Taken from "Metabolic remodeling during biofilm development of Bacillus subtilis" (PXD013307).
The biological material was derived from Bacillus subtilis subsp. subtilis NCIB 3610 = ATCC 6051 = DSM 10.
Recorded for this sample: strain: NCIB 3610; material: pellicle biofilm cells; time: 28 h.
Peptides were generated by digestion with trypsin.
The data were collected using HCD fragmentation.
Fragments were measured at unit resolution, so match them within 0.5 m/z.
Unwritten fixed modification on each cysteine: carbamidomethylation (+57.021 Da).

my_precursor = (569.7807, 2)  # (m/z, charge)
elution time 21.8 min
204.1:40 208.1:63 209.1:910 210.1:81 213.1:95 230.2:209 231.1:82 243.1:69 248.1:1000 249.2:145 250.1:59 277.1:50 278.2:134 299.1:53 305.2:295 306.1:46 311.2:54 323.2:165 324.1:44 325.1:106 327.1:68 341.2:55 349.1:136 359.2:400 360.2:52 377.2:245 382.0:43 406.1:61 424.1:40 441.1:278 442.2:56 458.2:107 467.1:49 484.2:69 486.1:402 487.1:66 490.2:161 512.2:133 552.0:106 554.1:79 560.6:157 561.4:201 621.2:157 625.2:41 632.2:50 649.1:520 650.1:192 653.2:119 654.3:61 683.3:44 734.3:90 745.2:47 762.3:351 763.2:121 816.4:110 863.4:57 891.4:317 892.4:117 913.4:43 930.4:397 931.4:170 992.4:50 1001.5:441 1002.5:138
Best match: HANYYIETK, secure
Modifications: none
Elemental formula: C52H75N13O16
Calculated monoisotopic mass: 1137.5455 Da
Share of listed intensity explained: 68%
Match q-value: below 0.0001
Protein: Glycerophosphodiester phosphodiesterase (glpQ, P37965)
Species: Bacillus subtilis
Precursor neutral mass: 1137.547 Da
Residues whose order the peaks leave open: none
Assignments: b2 at 209.1 | y2-H2O at 230.2 | y2 at 248.1 | b3-H2O at 305.2 | b3 at 323.2 | b5++ at 325.1 | y5++ at 327.1 | y3-H2O at 359.2 | y3 at 377.2 | a4 at 458.2 | b4 at 486.1 | b4 13C at 487.1 | y4 at 490.2 | precursor-H2O++ at 560.6 | b5-NH3 at 632.2 | y5 at 653.2 | y5 13C at 654.3 | a6 at 734.3 | b6-NH3 at 745.2 | b6 at 762.3 | b6 13C at 763.2 | y6 at 816.4 | a7 at 863.4 | b7 at 891.4 | b7 13C at 892.4 | y7-NH3 at 913.4 | y7 at 930.4 | y7 13C at 931.4 | b8 at 992.4 | y8 at 1001.5 | y8 13C at 1002.5